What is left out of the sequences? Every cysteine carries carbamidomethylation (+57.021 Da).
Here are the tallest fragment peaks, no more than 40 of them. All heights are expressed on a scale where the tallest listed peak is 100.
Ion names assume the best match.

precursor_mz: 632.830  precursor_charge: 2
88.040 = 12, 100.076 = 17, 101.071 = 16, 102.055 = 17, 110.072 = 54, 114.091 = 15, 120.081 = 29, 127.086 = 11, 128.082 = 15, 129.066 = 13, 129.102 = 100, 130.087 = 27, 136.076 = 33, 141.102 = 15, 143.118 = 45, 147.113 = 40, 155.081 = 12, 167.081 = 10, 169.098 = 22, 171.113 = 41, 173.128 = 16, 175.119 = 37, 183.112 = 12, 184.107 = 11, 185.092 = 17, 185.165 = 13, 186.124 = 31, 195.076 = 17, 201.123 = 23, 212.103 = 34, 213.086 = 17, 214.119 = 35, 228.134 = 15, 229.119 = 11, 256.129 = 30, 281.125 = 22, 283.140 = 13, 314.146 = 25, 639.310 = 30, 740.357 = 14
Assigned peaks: [(110.072, "imm. H"), (212.103, "b2"), (639.310, "y6"), (314.146, "y3"), (281.125, "b3-H2O"), (195.076, "b2-NH3"), (102.055, "imm. E"), (740.357, "y7"), (88.040, "y1-H2O"), (184.107, "a2")]
Peptide: NPSLLTPEVHAS
Confidence: 0.75
Observed mass: 1263.645 Da

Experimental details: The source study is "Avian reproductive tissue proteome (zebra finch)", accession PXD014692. The sample comes from Taeniopygia guttata. Recorded for this sample: run type: fraction series; extract: RIPA buffer protein extract, SDS-PAGE in-gel tryptic digest. Cleaved with trypsin. Instrument: Q Exactive (fragmentation by HCD).